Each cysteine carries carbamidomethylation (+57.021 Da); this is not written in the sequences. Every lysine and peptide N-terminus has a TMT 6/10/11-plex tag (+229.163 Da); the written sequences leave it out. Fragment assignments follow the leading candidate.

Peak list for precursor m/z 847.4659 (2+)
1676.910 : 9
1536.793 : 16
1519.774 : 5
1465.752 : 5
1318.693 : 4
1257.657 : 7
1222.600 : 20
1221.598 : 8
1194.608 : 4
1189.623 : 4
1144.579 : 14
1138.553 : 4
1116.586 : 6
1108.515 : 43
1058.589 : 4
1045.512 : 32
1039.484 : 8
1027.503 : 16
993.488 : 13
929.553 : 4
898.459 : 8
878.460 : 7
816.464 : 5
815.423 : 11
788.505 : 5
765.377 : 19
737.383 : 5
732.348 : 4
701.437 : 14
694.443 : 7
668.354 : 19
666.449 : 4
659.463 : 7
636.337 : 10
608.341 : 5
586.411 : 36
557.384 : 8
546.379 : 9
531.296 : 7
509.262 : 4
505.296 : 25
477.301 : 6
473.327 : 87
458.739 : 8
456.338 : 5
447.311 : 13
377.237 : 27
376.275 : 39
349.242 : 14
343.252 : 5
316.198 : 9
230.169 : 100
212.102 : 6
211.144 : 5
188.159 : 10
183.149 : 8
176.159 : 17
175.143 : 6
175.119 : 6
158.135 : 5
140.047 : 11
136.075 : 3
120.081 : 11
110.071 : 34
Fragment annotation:
| m/z | ion |
|---|---|
| 376.28 | y1 |
| 473.33 | y2 |
| 586.41 | y3 |
| 701.44 | y4 |
| 816.46 | y5 |
| 929.55 | y6 |
| 1058.59 | y7 |
| 1189.62 | y8 |
| 377.24 | b1 |
| 505.30 | b2 |
| 636.34 | b3 |
| 765.38 | b4 |
| 878.46 | b5 |
| 993.49 | b6 |
| 1108.52 | b7 |
| 1221.60 | b8 |
| 349.24 | a1 |
| 477.30 | a2 |
| 608.34 | a3 |
| 737.38 | a4 |
| 183.15 | internal-LP-CO |
| 211.14 | internal-LP |
| 120.08 | imm(F) |
| 230.17 | whole tag |
Assignment: FQMELDDLPK (prob. 0.99)
Formula: C71[13C]8H126N14[15N]2O22S; Theoretical neutral mass: 1692.9162 Da; Mass error: +0.6 ppm; Explained intensity: 57%; Cleavages seen: 9 of 9; Organism: Nematostella vectensis; Precursor neutral mass: 1692.917 Da

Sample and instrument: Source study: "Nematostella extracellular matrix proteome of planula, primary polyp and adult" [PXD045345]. The sample under study is from Nematostella vectensis. Recorded for this sample: material: decellularized mesoglea (extracellular matrix). The enzyme used for digestion was trypsin. Measured on Q Exactive.